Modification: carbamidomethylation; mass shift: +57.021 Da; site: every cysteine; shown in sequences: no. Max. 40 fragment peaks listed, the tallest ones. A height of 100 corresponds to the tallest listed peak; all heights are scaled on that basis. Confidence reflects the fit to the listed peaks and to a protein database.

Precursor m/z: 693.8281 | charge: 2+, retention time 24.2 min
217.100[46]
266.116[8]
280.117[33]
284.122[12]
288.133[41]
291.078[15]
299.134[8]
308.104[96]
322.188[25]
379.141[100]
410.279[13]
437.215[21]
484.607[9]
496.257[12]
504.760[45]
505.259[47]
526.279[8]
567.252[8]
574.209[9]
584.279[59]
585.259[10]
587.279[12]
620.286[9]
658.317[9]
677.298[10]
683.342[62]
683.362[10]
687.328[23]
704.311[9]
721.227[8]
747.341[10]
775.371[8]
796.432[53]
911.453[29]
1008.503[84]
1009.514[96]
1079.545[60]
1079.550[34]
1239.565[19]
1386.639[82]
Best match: FCAPDLVFDFR [uncertain, 50%]; FCAPDIVFDFR [uncertain, 50%]
Marked peaks (best match): 284.122 internal APD; 308.104 b2; 322.188 y2; 379.141 b3; 437.215 y3; 496.257 y8-17^2; 504.760 y8^2; 505.259 y8^2 iso1; 567.252 y4-17; 584.279 y4; 620.286 y10^2; 683.342 y5; 687.328 internal PDLVFD; 704.311 b6; 796.432 y6; 911.453 y7; 1008.503 y8; 1009.514 y8 iso1; 1079.550 y9; 1239.565 y10; 1386.639 p

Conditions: The sample was obtained from Akkermansia muciniphila ATCC BAA-835. The sample: strain: ATCC BAA-835; treatment: monoculture; medium: BHI base medium; material: cell pellet; time: 24 h. The proteins underwent trypsin digestion. Acquisition instrument: timsTOF Pro.